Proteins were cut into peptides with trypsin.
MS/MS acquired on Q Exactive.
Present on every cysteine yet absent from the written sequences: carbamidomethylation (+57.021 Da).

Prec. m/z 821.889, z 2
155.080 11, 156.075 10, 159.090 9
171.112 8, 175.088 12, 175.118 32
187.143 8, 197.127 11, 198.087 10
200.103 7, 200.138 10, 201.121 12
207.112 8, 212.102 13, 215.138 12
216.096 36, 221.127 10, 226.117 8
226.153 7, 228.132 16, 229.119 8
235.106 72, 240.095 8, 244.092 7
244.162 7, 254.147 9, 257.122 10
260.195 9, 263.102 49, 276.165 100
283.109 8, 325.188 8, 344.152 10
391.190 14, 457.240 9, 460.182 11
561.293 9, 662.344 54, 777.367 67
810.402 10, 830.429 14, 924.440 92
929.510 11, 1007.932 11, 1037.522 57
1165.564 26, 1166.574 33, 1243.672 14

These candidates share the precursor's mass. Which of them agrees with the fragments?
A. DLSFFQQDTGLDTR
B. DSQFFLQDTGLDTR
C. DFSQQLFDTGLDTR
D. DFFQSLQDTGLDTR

Result: C, DFSQQLFDTGLDTR. b and y ion matches: 7 for A, 7 for B, 10 for C and 7 for D.

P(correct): 0.99
Fragment assignments: 175.118 is y1; 276.165 is y2; 391.190 is y3; 561.293 is y5; 662.344 is y6; 777.367 is y7; 924.440 is y8; 1037.522 is y9; 1165.564 is y10; 263.102 is b2; 460.182 is b4-H2O; 235.106 is a2; 171.112 is internal GL; 198.087 is internal SQ-H2O; 216.096 is internal SQ; 257.122 is internal QQ; 344.152 is internal SQQ; 457.240 is internal SQQL; 1166.574 is y10 isotope